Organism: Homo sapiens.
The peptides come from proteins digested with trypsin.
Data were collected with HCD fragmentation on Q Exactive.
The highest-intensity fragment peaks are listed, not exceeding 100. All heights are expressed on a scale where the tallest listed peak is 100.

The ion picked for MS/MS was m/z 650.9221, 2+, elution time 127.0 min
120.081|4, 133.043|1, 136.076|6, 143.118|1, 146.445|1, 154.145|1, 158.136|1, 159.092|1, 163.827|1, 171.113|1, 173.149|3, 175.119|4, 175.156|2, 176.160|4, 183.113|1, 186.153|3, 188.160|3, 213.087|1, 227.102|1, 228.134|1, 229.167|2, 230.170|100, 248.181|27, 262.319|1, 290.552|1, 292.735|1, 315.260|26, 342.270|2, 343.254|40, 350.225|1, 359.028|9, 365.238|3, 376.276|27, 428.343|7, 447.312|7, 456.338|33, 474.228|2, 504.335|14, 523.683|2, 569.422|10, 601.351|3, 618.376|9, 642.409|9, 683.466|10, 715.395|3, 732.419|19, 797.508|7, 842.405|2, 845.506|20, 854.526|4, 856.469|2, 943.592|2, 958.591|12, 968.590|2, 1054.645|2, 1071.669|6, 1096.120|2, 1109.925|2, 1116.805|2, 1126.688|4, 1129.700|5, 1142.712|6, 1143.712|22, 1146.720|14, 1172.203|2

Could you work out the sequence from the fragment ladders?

For precursor m/z 650.9221 and charge 2+: neutral mass 1299.830 Da.

Beginning at water plus a proton (19.018), read the y ions from the C-terminus:
y1 376.276: +357.258 = K(+229.16)
y2 447.312: +71.036 = A
y3 504.335: +57.023 = G
y4 618.376: +114.041 = N
y5 732.419: +114.043 = N
y6 845.506: +113.087 = L/I
y7 958.591: +113.085 = L/I
Gap between the last y ion and the whole peptide (MH+): 342.25 = L/I with the terminal +229.16

Series: b; read from: N-terminus; start: a proton (1.007):
b1 343.254: +342.247 = L/I with the terminal +229.16
b2 456.338: +113.084 = L/I
b3 569.422: +113.084 = L/I
b4 683.466: +114.044 = N
b5 797.508: +114.042 = N
b6 854.526: +57.018 = G
Mass difference, last b ion to MH+ minus H2O: 428.30 = a mass that would fit A + K(+229.16)

Answer: the peptide is (+229.16)-LLLNNGAK(+229.16), with calculated mass 1299.828 Da. Note that the steps do not separate L from I.

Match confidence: 0.99
Assignments: 228.13: int(LN), 230.17: cleaved tag, 315.26: a1+, 343.25: b1+, 376.28: y1+, 428.34: a2+, 447.31: y2+, 456.34: b2+, 504.34: y3+, 569.42: b3+, 601.35: y4-NH3+, 618.38: y4+, 642.41: p-NH3++, 683.47: b4+, 715.40: y5-NH3+, 732.42: y5+, 797.51: b5+, 845.51: y6+, 854.53: b6+, 958.59: y7+